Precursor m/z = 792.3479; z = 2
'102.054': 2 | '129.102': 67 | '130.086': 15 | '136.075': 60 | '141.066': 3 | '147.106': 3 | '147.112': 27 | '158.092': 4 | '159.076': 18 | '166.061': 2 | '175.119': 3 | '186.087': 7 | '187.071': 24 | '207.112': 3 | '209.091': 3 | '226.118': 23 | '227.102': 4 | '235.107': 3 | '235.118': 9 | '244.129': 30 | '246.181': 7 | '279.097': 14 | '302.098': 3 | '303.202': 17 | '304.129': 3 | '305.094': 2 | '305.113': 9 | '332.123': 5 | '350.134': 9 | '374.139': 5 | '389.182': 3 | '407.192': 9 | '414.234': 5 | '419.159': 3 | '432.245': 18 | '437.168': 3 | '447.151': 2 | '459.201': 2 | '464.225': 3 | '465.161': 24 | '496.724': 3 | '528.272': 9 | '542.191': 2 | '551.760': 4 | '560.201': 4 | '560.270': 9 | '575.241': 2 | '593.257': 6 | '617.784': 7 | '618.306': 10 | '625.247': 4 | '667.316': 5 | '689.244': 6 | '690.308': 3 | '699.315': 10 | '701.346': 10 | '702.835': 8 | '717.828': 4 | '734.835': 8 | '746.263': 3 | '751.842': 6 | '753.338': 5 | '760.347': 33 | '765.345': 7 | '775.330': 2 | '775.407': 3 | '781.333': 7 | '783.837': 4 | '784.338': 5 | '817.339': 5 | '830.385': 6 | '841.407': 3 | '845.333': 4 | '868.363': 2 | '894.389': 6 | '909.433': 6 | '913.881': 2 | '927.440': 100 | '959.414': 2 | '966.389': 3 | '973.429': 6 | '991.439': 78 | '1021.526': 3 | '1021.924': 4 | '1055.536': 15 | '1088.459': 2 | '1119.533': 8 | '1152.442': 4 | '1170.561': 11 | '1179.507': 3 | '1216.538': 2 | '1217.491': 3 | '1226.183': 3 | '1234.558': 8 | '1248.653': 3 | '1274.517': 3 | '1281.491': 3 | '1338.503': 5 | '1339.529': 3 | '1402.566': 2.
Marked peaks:
102.054  immonium E
129.102  y1-18
130.086  y1-17
136.075  immonium Y
147.112  y1
159.076  a2
187.071  b2
207.112  int. AY-28
209.091  int. PE-18
227.102  int. PE
235.107  int. AY
244.129  int. DK
246.181  y2
279.097  int. YD
303.202  y3
332.123  b3-18
350.134  b3
374.139  int. PEM(ox)
407.192  int. YDK
414.234  y4-18
432.245  y4
437.168  a4
447.151  b4-18
465.161  b4
528.272  y10-64^2+
551.760  y10-17^2+
560.201  int. PEM(ox)GE
560.270  y10^2+
575.241  b5-18
593.257  b5
617.784  y11^2+
618.306  y6
667.316  y12-64^2+
689.244  int. PEM(ox)GEE
690.308  b6
699.315  y12^2+
701.346  y7-64
702.835  y13-64^2+
734.835  y13^2+
760.347  precursor-64^2+
765.345  y7
783.837  precursor-17^2+
784.338  precursor-17^2+ isotope
830.385  y8-64
894.389  y8
927.440  y9-64
959.414  b9-64
966.389  b8
973.429  y9-18
991.439  y9
1055.536  y10-64
1119.533  y10
1152.442  b10
1170.561  y11-64
1217.491  b11-64
1234.558  y11
1274.517  b12-64
1281.491  b11
1338.503  b12
Top hit: N(deam)AYDKPEM(ox)GEEGVK
Probability correct: 0.99
Modified residues: deamidation on N1 and oxidation on M8
Elemental formula: C66H102N16O27S
Calculated monoisotopic mass: 1582.6821 Da
Precursor mass error: -0.5 ppm
Explained intensity: 82%
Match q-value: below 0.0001
Order not fixed by the main ion series: G9-E10

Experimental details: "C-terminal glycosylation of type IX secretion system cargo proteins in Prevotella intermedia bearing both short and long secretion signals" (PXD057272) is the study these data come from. Species sampled: Prevotella intermedia ATCC 25611 = DSM 20706. Conditions of this sample: strain: ATCC 25611; medium: brain-heart infusion and tryptic soy broth with hemin, vitamin K and cysteine; time: 24 h growth. Digested with trypsin. Analysis was carried out on Orbitrap Fusion Lumos.